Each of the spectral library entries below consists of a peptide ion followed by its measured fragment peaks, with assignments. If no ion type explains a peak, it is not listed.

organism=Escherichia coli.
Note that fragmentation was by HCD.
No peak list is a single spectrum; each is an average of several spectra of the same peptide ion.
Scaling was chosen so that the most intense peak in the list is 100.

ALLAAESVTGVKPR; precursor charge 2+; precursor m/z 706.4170
143.082;12 [int(AA)] 157.134;62 [a2] 158.093;18 [y1-NH3] 175.119;94 [y1] 185.129;100 [b2] 187.108;10 [int(SV)] 201.087;8 [int(AE)] 255.144;6 [y2-NH3]
256.166;17 [int(LAA)] 272.123;6 [int(AAE)] 272.172;26 [y2] 298.213;57 [b3] 299.212;12 [b3+i] 369.250;19 [b4] 400.267;16 [y3] 422.255;6 [y8^2]
440.285;6 [b5] 522.295;11 [y10^2] 556.358;27 [y5] 557.813;11 [y11^2] 614.359;11 [y12^2] 657.406;48 [y6] 658.401;10 [y6+i] 756.476;22 [y7]
757.471;7 [y7+i] 843.507;62 [y8] 972.552;54 [y9] 1043.586;67 [y10] 1114.623;58 [y11] 1227.718;16 [y12]
ID confidence: confident

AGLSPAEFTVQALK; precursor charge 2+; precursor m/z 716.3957
120.081;19 [imm F] 129.066;15 [b2] 129.102;15 [y1-H2O] 130.086;12 [y1-NH3] 141.102;32 [int(PA-CO)] 143.117;6 [int(GL-CO)] 147.113;18 [y1] 157.097;15 [int(SP-CO)]
169.097;30 [int(PA)] 171.113;8 [int(GL)] 185.092;14 [int(SP)] 200.104;5 [int(QA)] 221.129;32 [int(FT-CO)] 228.135;14 [int(VQ)] 238.119;8 [int(SPA-H2O)] 240.134;13 [int(GLS-H2O)]
242.150;49 [b3] 249.124;20 [int(FT)] 256.129;13 [int(SPA)] 258.144;23 [int(GLS)] 260.197;12 [y2] 298.140;36 [int(PAE)] 299.173;6 [int(VQA)] 301.186;10 [a4]
311.171;24 [b4-H2O] 329.182;40 [b4] 331.234;15 [y3] 385.172;10 [int(SPAE)] 441.284;5 [y4-H2O] 442.266;10 [y4-NH3] 445.209;12 [int(PAEF)] 459.293;26 [y4]
543.305;7 [y10-H2O^2] 546.258;11 [int(PAEFT)] 552.310;52 [y10^2] 558.361;18 [y5] 595.829;7 [y11^2] 659.410;30 [y6] 806.482;47 [y7] 917.509;7 [y8-H2O]
935.521;52 [y8] 1006.556;47 [y9] 1103.611;100 [y10] 1190.646;15 [y11]
ID confidence: confident